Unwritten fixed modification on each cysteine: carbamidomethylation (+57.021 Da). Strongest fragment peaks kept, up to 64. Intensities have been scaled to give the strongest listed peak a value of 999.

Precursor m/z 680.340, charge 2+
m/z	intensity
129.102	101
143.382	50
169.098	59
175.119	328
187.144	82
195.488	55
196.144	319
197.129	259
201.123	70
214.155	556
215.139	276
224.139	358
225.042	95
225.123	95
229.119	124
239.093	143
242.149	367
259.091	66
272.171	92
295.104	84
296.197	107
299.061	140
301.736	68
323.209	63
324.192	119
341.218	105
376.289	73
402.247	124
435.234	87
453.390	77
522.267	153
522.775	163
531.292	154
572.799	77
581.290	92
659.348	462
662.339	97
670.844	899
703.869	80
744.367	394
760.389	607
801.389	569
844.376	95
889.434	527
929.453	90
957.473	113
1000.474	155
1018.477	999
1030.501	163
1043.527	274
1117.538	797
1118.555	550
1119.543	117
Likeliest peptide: QLVEETQEQVR as its M+1 isotope (probable, 90%)
Formula: C56H95N17O22; Calculated mass: 1357.6838 Da; Matched intensity: 58%; From protein: HAUS augmin-like complex subunit 5 (HAUS5, O94927); Location: 391-401; Species: Homo sapiens; Order not fixed by the main ion series: Q1-L2, Q9-V10
Fragment ions: y1+ (175.119) | internal-VE-CO (201.123) | a2+ (214.155) | b2-H2O+ (224.139) | b2-NH3+ (225.123) | internal-VE (229.119) | b2+ (242.149) | internal-EE (259.091) | b3-H2O+ (323.209) | b3-NH3+ (324.192) | b3+ (341.218) | y3+ (402.247) | y4+ (531.292) | b5-H2O+ (581.290) | y5+ (659.348) | prec-H2O++ (670.844) | y6+ (760.389) | y7+ (889.434) | y8-H2O+ (1000.474) | y8+ (1018.477) | y9+ (1117.538)

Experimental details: Organism of origin: Homo sapiens. Proteins were cut into peptides with trypsin. Fragmentation by HCD.